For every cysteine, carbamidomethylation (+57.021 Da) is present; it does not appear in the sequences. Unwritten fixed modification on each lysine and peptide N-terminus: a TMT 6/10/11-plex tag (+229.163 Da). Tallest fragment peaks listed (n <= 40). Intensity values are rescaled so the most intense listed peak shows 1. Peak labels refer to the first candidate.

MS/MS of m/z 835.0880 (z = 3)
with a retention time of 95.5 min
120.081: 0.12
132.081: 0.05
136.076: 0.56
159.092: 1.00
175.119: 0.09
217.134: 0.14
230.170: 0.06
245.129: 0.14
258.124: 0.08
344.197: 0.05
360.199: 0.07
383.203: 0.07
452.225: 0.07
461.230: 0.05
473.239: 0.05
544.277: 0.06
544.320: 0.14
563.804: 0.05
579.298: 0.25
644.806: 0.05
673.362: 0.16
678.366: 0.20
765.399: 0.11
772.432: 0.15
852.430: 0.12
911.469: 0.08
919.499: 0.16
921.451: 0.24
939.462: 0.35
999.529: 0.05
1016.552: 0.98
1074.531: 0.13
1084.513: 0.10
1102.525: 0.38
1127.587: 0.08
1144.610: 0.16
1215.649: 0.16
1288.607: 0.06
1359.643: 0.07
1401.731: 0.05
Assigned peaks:
- y1 +R, 175.119
- y3 +AN, 360.199
- y5 +AL, 544.320
- y6 +E, 673.362
- y7 +V, 772.432
- y8 +F, 919.499
- y9 +P, 1016.552
- y10 +Q, 1144.610
- y11 +A, 1215.649
- y12 +W, 1401.731
- b3 +FSD, 579.298
- b4 +V, 678.366
- b5 +S, 765.399
- b6 +S, 852.430
- b7 +S, 939.462
- b8 +Y, 1102.525
- b9 +W, 1288.607
- b10 +A, 1359.643
- y9-17, 999.529
- y10-17, 1127.587
- y10-18^2, 563.804
- b7-18, 921.451
- b8-18, 1084.513
- a7, 911.469
- a8, 1074.531
- int PF-28, 217.134
- int PF, 245.129
- int WA, 258.124
- int PFV, 344.197
- int PFVE, 473.239
- int PFVEA, 544.277
- imm. F, 120.081
- imm. Y, 136.076
- imm. W, 159.092
- whole tag, 230.170
Top hit: FSDVSSSYWAQPFVEALANR
ID confidence: near certain, 99%
Elemental formula: C112[13C]4H168N27[15N]O34
Calculated mass: 2502.2382 Da
Intensity explained: 96%
Protein: SLH domain-containing protein (sek0027, Q8GMR4)
Protein positions: 37-56
Order taken from the database: F1-D3, A16-L17, A18-N19

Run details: Sample: Synechococcus elongatus PCC 7942 = FACHB-805. Pellet and supernatant proteins chloroform-methanol extracted, trypsin digested, TMT labelled and fractionated; nano C18 Reprosil column, 180 min ACN gradient, Orbitrap Fusion Lumos DDA top20 HCD. Proteolysis: trypsin. Spectra were recorded on Orbitrap Fusion Lumos using HCD fragmentation.